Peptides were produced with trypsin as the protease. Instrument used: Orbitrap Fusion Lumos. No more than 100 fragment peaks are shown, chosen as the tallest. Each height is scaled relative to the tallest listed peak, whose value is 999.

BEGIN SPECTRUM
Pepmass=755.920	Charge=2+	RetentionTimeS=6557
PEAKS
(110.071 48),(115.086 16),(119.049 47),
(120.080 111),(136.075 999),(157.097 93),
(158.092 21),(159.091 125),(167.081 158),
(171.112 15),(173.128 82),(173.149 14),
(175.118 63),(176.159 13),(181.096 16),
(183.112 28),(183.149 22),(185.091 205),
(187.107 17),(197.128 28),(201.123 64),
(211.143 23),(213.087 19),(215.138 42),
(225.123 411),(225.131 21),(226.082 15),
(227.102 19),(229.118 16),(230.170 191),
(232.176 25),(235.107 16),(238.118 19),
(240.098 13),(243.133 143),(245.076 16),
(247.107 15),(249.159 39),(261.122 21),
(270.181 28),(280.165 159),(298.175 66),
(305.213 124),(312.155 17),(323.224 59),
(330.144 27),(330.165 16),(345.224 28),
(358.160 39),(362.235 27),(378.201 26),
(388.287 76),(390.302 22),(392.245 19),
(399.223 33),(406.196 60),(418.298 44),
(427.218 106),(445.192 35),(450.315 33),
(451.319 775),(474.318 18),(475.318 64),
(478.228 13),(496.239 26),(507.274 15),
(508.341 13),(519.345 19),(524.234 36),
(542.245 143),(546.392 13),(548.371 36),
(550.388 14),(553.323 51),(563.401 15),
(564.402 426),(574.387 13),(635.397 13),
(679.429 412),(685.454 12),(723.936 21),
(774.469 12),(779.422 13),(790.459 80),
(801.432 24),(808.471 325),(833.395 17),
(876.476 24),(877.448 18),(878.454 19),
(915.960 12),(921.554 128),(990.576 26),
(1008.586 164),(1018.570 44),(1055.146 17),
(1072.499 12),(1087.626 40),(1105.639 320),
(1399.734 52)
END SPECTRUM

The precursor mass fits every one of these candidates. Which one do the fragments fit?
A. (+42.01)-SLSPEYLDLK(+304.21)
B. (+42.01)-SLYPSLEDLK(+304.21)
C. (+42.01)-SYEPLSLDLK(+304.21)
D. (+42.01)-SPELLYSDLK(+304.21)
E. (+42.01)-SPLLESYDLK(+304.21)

B, which is (+42.01)-SLYPSLEDLK(+304.21). The counts of b and y ions that match are 6 for A, 10 for B, 3 for C, 4 for D and 4 for E.

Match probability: 99%
Peak labels:
- Imm-Y, 136.075
- y1, 451.319
- y2, 564.402
- y3, 679.429
- b2-H2O, 225.123
- y4, 808.471
- y7, 1105.639
- internal PS, 185.091
- y6, 1008.586
- internal PSL-H2O, 280.165
- internal PS-H2O, 167.081
- b2, 243.133
- internal PSLED, 542.245
- y5, 921.554
- intact tag, 305.213
- internal PSLE, 427.218
- internal PS-CO, 157.097
- internal SL-CO, 173.128
- y4-H2O, 790.459
- internal PSL, 298.175
- internal SL, 201.123
- b3, 406.196
- y7^2+, 553.323
- a2, 215.138
- y7-H2O, 1087.626
- internal LED, 358.160
- internal SLED, 445.192
- internal SL-H2O, 183.112
- a3, 378.201
- y6-H2O, 990.576
- internal YP, 261.122
- internal SLE-H2O, 312.155
- internal ED, 245.076
- internal SLE, 330.165
- internal DL, 229.118
- y2-H2O, 546.392